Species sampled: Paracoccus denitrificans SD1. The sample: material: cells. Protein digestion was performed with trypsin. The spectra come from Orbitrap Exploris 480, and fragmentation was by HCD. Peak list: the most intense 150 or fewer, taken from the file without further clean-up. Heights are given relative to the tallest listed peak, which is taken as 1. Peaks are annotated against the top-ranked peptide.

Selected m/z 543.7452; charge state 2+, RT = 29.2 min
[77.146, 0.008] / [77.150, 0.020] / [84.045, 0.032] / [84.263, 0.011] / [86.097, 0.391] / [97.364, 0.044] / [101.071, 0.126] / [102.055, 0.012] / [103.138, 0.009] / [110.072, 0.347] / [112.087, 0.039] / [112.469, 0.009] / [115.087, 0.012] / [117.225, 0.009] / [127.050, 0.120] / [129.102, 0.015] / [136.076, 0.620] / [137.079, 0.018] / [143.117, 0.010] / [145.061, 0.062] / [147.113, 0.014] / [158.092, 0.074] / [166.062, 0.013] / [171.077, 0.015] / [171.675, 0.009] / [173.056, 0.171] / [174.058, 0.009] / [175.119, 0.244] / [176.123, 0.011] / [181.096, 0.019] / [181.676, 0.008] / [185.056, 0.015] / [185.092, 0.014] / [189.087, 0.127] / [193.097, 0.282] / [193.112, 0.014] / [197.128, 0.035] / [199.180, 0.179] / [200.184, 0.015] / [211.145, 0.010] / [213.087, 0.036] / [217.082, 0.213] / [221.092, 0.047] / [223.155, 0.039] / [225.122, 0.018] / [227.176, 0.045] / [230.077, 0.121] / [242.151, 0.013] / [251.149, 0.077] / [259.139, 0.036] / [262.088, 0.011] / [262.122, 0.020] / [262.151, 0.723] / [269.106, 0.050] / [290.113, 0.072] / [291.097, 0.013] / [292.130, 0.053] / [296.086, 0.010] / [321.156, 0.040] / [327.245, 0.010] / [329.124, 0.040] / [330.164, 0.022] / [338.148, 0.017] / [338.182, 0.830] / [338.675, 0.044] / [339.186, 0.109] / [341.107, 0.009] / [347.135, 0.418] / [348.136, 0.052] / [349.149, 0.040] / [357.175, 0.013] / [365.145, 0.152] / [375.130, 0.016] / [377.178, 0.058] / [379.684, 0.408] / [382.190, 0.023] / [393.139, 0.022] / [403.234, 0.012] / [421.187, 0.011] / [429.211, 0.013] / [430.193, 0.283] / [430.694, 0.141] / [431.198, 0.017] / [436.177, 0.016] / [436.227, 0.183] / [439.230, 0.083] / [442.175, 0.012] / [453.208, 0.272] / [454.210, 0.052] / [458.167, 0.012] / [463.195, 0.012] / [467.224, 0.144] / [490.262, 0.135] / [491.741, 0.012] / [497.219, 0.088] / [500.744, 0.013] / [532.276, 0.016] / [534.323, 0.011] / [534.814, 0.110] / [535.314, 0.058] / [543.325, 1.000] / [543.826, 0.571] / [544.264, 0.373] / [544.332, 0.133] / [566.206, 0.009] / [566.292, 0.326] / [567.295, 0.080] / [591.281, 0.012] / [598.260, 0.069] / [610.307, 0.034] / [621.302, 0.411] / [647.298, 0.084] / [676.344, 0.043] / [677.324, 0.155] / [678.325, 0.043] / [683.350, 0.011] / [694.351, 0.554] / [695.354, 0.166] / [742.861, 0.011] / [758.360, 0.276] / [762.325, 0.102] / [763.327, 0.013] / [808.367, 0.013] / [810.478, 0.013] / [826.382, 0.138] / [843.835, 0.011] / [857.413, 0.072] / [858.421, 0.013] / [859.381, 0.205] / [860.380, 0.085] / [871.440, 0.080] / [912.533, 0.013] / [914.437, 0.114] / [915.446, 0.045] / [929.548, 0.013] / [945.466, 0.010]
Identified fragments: 84.05 is imm Q-NH3; 86.10 is imm L/I; 101.07 is imm Q; 112.09 is imm R-NH3; 136.08 is imm Y; 137.08 is imm Y iso1; 145.06 is a2; 158.09 is y1-NH3; 173.06 is b2; 174.06 is b2 iso1; 175.12 is y1; 176.12 is y1 iso1; 230.08 is b3; 321.16 is y2-NH3; 338.18 is y2; 338.68 is y5-H2O++; 339.19 is y2 iso1; 349.15 is int. GYQ; 357.18 is int. QID; 365.15 is a4; 375.13 is b4-H2O; 393.14 is b4; 429.21 is y6++; 453.21 is y3; 454.21 is y3 iso1; 566.29 is y4; 567.30 is y4 iso1; 676.34 is y5-H2O; 677.32 is y5-NH3; 678.33 is y5-NH3 iso1; 694.35 is y5; 695.35 is y5 iso1; 857.41 is y6; 858.42 is y6 iso1; 914.44 is y7; 915.45 is y7 iso1
Top hit: GDGYQIDYR - firm, 99%
Mass error: -1.8 ppm
Intensity explained: 36%
Cleavages seen: 7 of 8
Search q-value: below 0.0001
Species: Paracoccus denitrificans
Neutral mass: 1085.476 Da
Order taken from the database: G1-D2
Another precursor seems to contribute: SELHMLDSR [z=2] - 217.08 is b2; 262.15 is y2; 330.16 is b3; 377.18 is y3; 467.22 is b4; 490.26 is y4; 598.26 is b5; 621.30 is y5; 758.36 is y6; 871.44 is y7